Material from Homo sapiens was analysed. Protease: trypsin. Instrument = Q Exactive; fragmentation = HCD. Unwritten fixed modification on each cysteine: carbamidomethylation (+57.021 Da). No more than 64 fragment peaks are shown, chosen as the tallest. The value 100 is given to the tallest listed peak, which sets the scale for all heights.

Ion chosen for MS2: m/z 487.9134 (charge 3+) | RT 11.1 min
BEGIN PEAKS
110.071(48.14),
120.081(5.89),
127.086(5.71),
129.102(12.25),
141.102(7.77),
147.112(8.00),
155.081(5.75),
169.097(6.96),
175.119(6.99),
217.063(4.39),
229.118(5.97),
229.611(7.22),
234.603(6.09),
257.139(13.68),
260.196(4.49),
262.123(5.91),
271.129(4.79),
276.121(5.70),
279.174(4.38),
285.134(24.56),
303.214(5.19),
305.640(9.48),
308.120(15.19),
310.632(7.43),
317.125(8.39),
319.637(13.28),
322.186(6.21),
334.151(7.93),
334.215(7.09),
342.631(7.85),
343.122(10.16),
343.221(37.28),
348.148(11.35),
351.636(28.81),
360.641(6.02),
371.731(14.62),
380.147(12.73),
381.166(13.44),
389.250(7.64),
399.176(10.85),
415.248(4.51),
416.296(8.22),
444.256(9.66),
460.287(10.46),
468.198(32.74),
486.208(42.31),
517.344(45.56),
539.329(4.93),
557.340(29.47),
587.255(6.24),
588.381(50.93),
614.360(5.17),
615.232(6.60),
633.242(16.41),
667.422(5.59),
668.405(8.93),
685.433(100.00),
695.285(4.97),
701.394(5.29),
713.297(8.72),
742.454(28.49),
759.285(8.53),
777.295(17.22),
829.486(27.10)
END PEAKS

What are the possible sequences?
HFNSM(ox)SGPATLRK (very strong, 99%)

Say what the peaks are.
  110.071 imm H
  120.081 imm F
  127.086 internal-GP-CO
  129.102 y1-H2O
  141.102 internal-PA-CO
  147.112 y1
  155.081 internal-GP
  169.097 internal-PA
  234.603 b4-H2O++
  257.139 a2
  285.134 b2
  303.214 y2
  308.120 b5-H2O++
  317.125 b5++
  334.215 y6-H2O++
  343.221 y6++
  351.636 b6-H2O++
  360.641 b6++
  371.731 y7++
  380.147 b7-H2O++
  381.166 b3-H2O
  399.176 b3
  415.248 y8++
  416.296 y3
  468.198 b4-H2O
  486.208 b4
  517.344 y4
  539.329 internal-PATLR
  588.381 y5
  615.232 b5-H2O
  633.242 b5
  667.422 y6-H2O
  668.405 y6-NH3
  685.433 y6
  713.297 b7-CH4SO
  742.454 y7
  759.285 b7-H2O
  777.295 b7
  829.486 y8